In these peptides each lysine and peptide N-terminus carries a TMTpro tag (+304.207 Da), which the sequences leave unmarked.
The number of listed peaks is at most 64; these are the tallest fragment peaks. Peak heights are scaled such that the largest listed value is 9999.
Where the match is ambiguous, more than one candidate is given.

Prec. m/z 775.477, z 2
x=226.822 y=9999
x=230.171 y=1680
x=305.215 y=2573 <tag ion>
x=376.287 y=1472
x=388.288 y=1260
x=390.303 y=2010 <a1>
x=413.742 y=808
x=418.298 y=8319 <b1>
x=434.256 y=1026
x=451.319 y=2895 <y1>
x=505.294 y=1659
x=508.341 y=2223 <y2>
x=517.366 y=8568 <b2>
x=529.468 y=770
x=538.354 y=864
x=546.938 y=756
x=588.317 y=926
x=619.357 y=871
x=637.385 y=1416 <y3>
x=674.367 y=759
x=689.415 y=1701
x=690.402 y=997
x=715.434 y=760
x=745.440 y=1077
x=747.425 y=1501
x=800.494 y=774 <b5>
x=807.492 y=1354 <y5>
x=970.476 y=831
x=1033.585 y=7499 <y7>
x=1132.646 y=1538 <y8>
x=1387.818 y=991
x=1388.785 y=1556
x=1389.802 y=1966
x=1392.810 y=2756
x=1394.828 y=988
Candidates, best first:
1) LVPEGIEGK - 99%
Modified residues: only the fixed ones
Formula: C58[13C]14H122N12[15N]4O20
Calculated mass: 1548.9372 Da
Share of listed intensity explained: 51%
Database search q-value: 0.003
Protein: Inosine-5'-monophosphate dehydrogenase (guaB, Q6MLD1)
Location: 411-419
Observed mass: 1548.939 Da

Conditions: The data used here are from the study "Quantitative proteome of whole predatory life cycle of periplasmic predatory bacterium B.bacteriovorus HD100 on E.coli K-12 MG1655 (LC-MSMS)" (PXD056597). The biological source of the sample is Bdellovibrio bacteriovorus HD100. Experimental condition: strain: HD100 and K-12 MG1655; material: cell pellet; genotype: wild type; medium: Ca/HEPES buffer. The digest was prepared with trypsin. Data acquired on Orbitrap Fusion Lumos.